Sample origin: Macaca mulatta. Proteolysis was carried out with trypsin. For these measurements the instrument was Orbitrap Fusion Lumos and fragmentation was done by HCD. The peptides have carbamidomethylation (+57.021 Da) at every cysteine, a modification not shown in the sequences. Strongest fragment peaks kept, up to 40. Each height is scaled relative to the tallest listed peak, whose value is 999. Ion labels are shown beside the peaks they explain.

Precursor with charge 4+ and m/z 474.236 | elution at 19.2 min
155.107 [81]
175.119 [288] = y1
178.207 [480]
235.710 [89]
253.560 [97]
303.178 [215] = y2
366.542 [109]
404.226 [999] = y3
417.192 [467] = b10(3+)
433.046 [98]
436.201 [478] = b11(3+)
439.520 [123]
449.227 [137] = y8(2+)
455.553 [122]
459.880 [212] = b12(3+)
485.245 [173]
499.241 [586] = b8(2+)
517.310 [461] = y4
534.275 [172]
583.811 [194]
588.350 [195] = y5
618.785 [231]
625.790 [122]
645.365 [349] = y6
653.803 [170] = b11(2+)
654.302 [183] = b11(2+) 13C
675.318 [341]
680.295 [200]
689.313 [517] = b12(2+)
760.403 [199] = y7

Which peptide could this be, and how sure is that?
#1 ATCNRRTHHDGAITQR	0.99

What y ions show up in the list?
y1, y2, y3, y4, y5, y6, y7 and y8.

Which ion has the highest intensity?
The ion observed at m/z 404.226 is y3. It represents the last 3 residues (TQR), charge 1+.

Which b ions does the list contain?
b8, b10, b11 and b12.